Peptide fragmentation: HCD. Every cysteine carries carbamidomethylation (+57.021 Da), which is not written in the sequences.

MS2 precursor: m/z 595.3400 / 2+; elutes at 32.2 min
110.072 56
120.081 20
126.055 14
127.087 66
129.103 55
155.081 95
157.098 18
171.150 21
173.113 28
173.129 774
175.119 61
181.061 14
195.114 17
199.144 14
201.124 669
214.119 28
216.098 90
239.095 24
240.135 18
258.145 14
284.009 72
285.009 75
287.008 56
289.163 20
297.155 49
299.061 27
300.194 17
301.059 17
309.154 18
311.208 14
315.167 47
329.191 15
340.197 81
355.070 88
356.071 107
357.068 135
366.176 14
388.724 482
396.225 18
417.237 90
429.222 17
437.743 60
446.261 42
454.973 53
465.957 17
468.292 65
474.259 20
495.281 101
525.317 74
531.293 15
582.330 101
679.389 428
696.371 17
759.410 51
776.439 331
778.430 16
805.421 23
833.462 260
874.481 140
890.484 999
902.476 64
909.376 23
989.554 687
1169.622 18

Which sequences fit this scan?
TVVGGPPGGPPVR, firm, 99%

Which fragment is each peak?
175.119 [y1] | 468.292 [y4] | 525.317 [y5] | 582.330 [y6] | 679.389 [y7] | 340.197 [y7^2+] | 776.439 [y8] | 388.724 [y8^2+] | 833.462 [y9] | 417.237 [y9^2+] | 890.484 [y10] | 989.554 [y11] | 495.281 [y11^2+] | 201.124 [b2] | 300.194 [b3] | 759.410 [y8-17] | 396.225 [b5-18] | 173.129 [a2] | 127.087 [GP-28 internal] | 129.103 [VG-28 internal] | 155.081 [GP internal] | 157.098 [VG internal] | 171.150 [VV-28 internal] | 195.114 [PP internal] | 199.144 [VV internal] | 214.119 [VGG internal] | 309.154 [GGPP internal]

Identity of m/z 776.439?
m/z: 776.439 | Ion: y8 | Description: the last 8 residues (PPGGPPVR), charge 1+

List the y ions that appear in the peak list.
y1, y4, y5, y6, y7, y8, y9, y10 and y11.